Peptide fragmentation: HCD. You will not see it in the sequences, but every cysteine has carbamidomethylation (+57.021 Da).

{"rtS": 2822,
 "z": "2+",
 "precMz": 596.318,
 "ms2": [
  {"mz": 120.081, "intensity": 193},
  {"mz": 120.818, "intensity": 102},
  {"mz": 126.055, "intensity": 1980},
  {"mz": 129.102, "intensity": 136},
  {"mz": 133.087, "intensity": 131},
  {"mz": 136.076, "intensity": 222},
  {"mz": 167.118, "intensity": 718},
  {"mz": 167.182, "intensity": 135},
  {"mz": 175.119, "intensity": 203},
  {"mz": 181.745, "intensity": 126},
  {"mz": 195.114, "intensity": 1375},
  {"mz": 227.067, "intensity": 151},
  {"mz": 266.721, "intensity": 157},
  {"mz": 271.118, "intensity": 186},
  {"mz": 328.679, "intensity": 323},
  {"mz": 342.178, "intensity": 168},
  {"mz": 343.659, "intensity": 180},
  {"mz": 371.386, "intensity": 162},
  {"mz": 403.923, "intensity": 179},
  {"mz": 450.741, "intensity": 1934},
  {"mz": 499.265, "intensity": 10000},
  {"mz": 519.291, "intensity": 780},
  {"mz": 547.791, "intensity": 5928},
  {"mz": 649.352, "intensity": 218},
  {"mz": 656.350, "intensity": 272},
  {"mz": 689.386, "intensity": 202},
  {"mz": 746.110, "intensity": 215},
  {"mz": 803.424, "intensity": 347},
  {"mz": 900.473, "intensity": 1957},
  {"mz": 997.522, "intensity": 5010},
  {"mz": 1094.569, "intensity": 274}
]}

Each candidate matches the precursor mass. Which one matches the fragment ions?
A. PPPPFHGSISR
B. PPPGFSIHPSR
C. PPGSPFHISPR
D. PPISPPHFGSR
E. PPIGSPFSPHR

Choose A, PPPPFHGSISR.

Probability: 99%
Peak identities:
175.12  y1 +R
519.29  y5
656.35  y6 +H
328.68  y6++
803.42  y7 +F
900.47  y8 +P
450.74  y8++
997.52  y9 +P
499.27  y9++
1094.57  y10 +P
547.79  y10++
195.11  b2 +PP
167.12  a2
120.08  imm. F